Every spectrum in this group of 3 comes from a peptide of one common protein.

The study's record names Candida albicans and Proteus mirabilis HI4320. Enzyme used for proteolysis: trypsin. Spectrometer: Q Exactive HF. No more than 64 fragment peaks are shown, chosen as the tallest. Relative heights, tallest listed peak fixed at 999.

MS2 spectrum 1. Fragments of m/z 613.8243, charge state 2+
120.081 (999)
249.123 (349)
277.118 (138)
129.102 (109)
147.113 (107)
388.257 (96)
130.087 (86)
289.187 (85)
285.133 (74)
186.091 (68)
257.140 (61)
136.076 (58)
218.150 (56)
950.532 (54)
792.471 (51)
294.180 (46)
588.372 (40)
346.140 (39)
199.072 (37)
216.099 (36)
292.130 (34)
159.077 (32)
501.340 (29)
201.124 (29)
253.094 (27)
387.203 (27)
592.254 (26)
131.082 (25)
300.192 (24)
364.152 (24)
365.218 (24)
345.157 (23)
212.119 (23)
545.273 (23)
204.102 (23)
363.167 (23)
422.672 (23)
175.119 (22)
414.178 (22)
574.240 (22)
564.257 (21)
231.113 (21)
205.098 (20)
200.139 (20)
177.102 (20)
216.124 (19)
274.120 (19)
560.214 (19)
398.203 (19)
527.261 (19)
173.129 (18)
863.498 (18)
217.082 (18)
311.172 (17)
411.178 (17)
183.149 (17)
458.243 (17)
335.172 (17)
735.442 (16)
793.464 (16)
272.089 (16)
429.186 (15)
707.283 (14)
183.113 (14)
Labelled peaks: 147.113 -> y1 | 218.150 -> y2 | 289.187 -> y3 | 388.257 -> y4 | 501.340 -> y5 | 588.372 -> y6 | 735.442 -> y7 | 863.498 -> y9 | 950.532 -> y10 | 277.118 -> b2 | 364.152 -> b3 | 129.102 -> y1-H2O | 130.087 -> y1-NH3 | 200.139 -> y2-H2O | 201.124 -> y2-NH3 | 346.140 -> b3-H2O | 249.123 -> a2 | 131.082 -> internal SA-CO | 159.077 -> internal SA | 177.102 -> internal GF-CO | 199.072 -> internal ES-H2O | 205.098 -> internal GF | 216.099 -> internal SAG | 217.082 -> internal ES | 274.120 -> internal GFS-H2O | 292.130 -> internal GFS | 300.192 -> internal SIV | 363.167 -> internal SAGF | 120.081 -> immonium F
Best hit: FESAGFSIVAAK [very strong, 99%]

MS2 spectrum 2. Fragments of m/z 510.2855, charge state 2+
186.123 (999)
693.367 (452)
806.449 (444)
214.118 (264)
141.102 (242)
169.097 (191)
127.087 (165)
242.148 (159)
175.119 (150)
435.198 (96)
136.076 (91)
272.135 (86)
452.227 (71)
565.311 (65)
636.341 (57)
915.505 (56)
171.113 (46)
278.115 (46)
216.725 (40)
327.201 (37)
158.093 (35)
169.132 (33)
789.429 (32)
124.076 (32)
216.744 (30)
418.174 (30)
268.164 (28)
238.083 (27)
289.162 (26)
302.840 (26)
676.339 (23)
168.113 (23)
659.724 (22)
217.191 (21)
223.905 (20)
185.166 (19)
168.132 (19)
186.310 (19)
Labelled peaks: 175.119 -> y1 | 289.162 -> y2 | 452.227 -> y3 | 565.311 -> y4 | 636.341 -> y5 | 693.367 -> y6 | 806.449 -> y7 | 214.118 -> b2 | 327.201 -> b3 | 158.093 -> y1-NH3 | 272.135 -> y2-NH3 | 435.198 -> y3-NH3 | 676.339 -> y6-NH3 | 789.429 -> y7-NH3 | 186.123 -> a2 | 171.113 -> internal IG | 242.148 -> internal IGA | 278.115 -> internal YN | 136.076 -> immonium Y
Best hit: NVIGAIYNR [very strong, 99%]

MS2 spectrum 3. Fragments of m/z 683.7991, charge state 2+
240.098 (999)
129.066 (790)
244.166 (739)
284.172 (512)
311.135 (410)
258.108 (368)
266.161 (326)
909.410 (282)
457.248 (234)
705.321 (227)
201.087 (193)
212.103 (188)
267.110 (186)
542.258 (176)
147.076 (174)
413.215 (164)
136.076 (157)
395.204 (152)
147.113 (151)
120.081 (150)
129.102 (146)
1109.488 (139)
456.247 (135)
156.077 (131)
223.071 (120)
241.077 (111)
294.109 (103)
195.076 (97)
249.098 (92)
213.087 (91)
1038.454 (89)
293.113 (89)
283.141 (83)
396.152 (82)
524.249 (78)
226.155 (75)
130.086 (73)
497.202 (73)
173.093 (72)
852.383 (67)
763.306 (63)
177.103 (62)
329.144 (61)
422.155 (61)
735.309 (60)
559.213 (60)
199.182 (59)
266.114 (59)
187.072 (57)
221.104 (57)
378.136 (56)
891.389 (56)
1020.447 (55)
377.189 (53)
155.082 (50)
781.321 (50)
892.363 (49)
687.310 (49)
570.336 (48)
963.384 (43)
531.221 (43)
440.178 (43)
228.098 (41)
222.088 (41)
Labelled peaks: 147.113 -> y1 | 284.172 -> y2 | 413.215 -> y3 | 542.258 -> y4 | 705.321 -> y5 | 852.383 -> y6 | 909.410 -> y7 | 1038.454 -> y8 | 1109.488 -> y9 | 258.108 -> b2 | 329.144 -> b3 | 129.102 -> y1-H2O | 130.086 -> y1-NH3 | 266.161 -> y2-H2O | 395.204 -> y3-H2O | 524.249 -> y4-H2O | 687.310 -> y5-H2O | 1020.447 -> y8-H2O | 240.098 -> b2-H2O | 311.135 -> b3-H2O | 440.178 -> b4-H2O | 497.202 -> b5-H2O | 173.093 -> internal AE-CO | 187.072 -> internal EG | 201.087 -> internal AE | 249.098 -> internal EH-H2O | 267.110 -> internal EH | 293.113 -> internal YE | 396.152 -> internal EEH | 422.155 -> internal YEE | 559.213 -> internal YEEH | 120.081 -> immonium F | 136.076 -> immonium Y
Best hit: EQAEGFYEEHK [very strong, 99%]

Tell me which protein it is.
Nucleoside diphosphate kinase (ndk, B4EZT7, Proteus mirabilis).

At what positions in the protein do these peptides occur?
NVIGAIYNR (18-26), FESAGFSIVAAK (27-38), EQAEGFYEEHK (45-55).

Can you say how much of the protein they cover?
23% of the protein: 32 of 141 residues.